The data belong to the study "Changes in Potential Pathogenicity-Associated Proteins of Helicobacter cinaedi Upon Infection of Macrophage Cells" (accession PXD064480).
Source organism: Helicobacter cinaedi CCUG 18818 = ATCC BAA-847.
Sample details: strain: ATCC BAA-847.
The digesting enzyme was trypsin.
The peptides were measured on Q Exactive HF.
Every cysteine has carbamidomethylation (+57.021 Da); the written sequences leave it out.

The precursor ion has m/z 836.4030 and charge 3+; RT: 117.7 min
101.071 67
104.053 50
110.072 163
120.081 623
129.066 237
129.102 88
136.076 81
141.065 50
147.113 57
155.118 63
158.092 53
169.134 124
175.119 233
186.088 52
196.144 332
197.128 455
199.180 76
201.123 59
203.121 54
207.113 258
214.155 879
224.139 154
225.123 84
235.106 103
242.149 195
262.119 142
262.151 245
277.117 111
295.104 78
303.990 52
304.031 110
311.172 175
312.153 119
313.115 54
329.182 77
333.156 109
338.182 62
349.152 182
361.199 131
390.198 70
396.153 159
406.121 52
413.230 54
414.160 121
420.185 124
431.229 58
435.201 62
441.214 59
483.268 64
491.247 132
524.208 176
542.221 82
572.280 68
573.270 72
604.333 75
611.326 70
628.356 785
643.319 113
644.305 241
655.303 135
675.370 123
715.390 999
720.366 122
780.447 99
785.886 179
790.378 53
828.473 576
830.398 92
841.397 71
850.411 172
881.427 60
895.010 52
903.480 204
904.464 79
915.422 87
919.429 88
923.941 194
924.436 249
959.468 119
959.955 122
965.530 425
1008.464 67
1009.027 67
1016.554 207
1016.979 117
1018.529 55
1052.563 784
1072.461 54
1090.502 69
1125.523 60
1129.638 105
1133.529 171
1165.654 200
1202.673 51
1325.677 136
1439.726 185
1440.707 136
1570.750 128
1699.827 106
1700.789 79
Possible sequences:
#1 QISFNAFEMNCISHLSPGLWR, 0.99
Mass error: -0.6 ppm
Matched intensity: 68%
Source protein: Monooxygenase (HCBAA847_2291, A0AAI8QHA4)
Position in protein: 6-26
Taxon: Helicobacter cinaedi
Precursor neutral mass: 2506.187 Da
Identified fragments:
m/z 101.071: a1
m/z 104.053: imm. M
m/z 110.072: imm. H
m/z 120.081: imm. F
m/z 158.092: y1-NH3
m/z 175.119: y1
m/z 186.088: internal-NA
m/z 201.123: internal-IS
m/z 207.113: internal-SF-CO
m/z 214.155: a2
m/z 224.139: b2-H2O
m/z 225.123: b2-NH3
m/z 235.106: internal-SF
m/z 242.149: b2
m/z 262.119: internal-FN
m/z 277.117: internal-FE
m/z 311.172: b3-H2O
m/z 312.153: b3-NH3
m/z 329.182: b3
m/z 333.156: internal-FNA
m/z 338.182: internal-ISH
m/z 349.152: internal-SFN
m/z 361.199: y2
m/z 406.121: internal-MNC
m/z 420.185: internal-SFNA
m/z 483.268: y8²⁺
m/z 572.280: b5-H2O
m/z 573.270: b5-NH3
m/z 611.326: y5-NH3
m/z 628.356: y5
m/z 643.319: b6-H2O
m/z 644.305: b6-NH3
m/z 715.390: y6
m/z 720.366: y12²⁺
m/z 785.886: y13²⁺
m/z 828.473: y7
m/z 830.398: precursor-H2O³⁺
m/z 841.397: y14-H2O²⁺
m/z 850.411: y14²⁺
m/z 915.422: y15-NH3²⁺
m/z 919.429: b8-H2O
m/z 923.941: y15²⁺
m/z 924.436: y15²⁺+i
m/z 959.468: y16²⁺
m/z 965.530: y8
m/z 1008.464: b18-H2O²⁺
m/z 1052.563: y9
m/z 1133.529: y19²⁺
m/z 1165.654: y10
m/z 1325.677: y11
m/z 1439.726: y12
m/z 1570.750: y13
m/z 1699.827: y14